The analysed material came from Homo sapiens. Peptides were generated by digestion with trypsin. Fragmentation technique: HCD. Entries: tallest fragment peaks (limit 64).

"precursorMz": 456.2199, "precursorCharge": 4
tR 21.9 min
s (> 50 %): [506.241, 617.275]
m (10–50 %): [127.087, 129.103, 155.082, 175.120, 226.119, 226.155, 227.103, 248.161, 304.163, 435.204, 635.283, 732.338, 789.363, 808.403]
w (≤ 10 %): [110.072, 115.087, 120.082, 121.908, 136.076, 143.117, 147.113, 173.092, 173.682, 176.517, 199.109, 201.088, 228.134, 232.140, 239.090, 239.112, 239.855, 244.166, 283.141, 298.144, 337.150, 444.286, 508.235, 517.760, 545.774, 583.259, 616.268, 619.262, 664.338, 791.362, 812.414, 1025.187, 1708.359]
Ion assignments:
175.120	y1
304.163	y2
435.204	y3
506.241	y4
635.283	y5
732.338	y6
789.363	y7
226.155	b2
808.403	b7
545.774	b10^2+
617.275	y5-H2O
127.087	internal GP-CO
155.082	internal GP
173.092	internal EA-CO
199.109	internal PT
201.088	internal EA
226.119	internal PQ
227.103	internal EP
283.141	internal PQG
110.072	H immonium
Shortlist: {"KPTHSQEPQGPEAMER": 0.99}
Chemical formula: C75H120N24O27S; Explained intensity: 75%; Protein match: DNA-directed RNA polymerase I subunit RPA1 (POLR1A, O95602); Residues: 1485-1500; Measured neutral mass: 1820.850 Da